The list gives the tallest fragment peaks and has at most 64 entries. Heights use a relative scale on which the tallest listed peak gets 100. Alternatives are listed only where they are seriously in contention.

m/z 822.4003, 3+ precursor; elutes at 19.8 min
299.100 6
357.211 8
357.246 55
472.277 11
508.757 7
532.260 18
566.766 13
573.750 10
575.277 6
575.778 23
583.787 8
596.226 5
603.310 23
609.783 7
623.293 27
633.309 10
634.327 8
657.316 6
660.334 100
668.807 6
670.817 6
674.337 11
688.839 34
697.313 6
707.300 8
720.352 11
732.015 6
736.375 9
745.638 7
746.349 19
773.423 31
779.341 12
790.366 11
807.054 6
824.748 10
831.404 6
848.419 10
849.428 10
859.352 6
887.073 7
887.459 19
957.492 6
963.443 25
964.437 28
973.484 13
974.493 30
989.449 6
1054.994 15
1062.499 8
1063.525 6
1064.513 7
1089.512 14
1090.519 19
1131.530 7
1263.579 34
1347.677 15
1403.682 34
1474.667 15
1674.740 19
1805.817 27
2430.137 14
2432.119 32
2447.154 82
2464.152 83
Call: KLDFESQDVSNLDSNLGMDPLK
Probability correct: 99%
PTMs: none | Calculated monoisotopic mass: 2464.1792 Da | Mass error: -0.0 ppm | Cleavages seen: 16 of 21 | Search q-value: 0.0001 | Protein match: Regulator of V-ATPase in vacuolar membrane protein 1 (RAV1, P47104) | Organism: Saccharomyces cerevisiae | Observed mass: 2464.179 Da
Interpreted peaks: b3 (357.21); y3 (357.25); y4 (472.28); b10-NH3^2 (566.77); b10^2 (575.28); y5 (603.31); b11-H2O^2 (623.29); b5 (633.31); y6 (660.33); b12^2 (688.84); b6 (720.35); b13^2 (746.35); y7 (773.42); b7-NH3 (831.40); b7 (848.42); b7 13C (849.43); y8 (887.46); y9-NH3 (957.49); b8 (963.44); b8 13C (964.44); y9 (974.49); b19^2 (1054.99); b9 (1062.50); y10 (1089.51); y10 13C (1090.52); b10-H2O (1131.53); b11 (1263.58); y13 (1403.68); b13-NH3 (1474.67); b15-H2O (1674.74); b16 (1805.82)

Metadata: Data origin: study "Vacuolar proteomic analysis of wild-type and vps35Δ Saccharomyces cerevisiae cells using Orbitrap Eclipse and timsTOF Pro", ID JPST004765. The sample under study is from Saccharomyces cerevisiae. Proteins were digested with trypsin.